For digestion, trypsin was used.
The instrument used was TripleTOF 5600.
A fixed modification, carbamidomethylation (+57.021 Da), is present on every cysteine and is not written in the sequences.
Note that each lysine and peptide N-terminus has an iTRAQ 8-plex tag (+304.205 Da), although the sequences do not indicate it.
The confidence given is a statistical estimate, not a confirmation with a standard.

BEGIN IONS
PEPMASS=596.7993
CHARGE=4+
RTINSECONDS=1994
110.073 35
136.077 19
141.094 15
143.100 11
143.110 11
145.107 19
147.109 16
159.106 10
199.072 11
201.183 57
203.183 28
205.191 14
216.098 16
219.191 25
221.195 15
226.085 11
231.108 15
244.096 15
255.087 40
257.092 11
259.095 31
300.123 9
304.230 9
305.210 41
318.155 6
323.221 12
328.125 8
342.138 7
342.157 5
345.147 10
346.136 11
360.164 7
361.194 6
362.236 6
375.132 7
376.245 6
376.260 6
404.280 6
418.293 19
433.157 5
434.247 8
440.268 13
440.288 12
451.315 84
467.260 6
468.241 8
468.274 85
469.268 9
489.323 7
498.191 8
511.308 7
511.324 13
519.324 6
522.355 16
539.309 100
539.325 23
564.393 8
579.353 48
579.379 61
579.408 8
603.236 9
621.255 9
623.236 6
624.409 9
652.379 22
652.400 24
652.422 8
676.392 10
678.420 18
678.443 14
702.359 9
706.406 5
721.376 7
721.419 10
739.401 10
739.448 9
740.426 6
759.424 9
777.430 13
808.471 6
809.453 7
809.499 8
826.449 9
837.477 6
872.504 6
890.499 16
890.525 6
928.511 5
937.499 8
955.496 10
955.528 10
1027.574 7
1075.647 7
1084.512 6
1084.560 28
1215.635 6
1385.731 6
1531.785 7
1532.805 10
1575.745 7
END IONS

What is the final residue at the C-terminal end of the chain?
K = lysine.

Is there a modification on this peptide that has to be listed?
No, nothing to report.

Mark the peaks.
y1 at 451.315, y2 at 522.355, y3 at 579.379, y4 at 678.443, y5 at 809.499, b1 at 468.274, b2 at 539.309, b3 at 652.400, b4 at 739.448, b5 at 826.449, b6 at 955.496, b7 at 1084.560, b11 at 1575.745, b4-H2O at 721.419, b5-H2O at 808.471, b6-H2O at 937.499, a1 at 440.288, a2 at 511.324, a3 at 624.409, int EMV at 360.164, int NEM at 375.132, int SSEE at 433.157, imm. Y at 136.077, cleaved tag at 305.210

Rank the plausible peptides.
YAISSEEFTNEMVGAK (confidence 99%)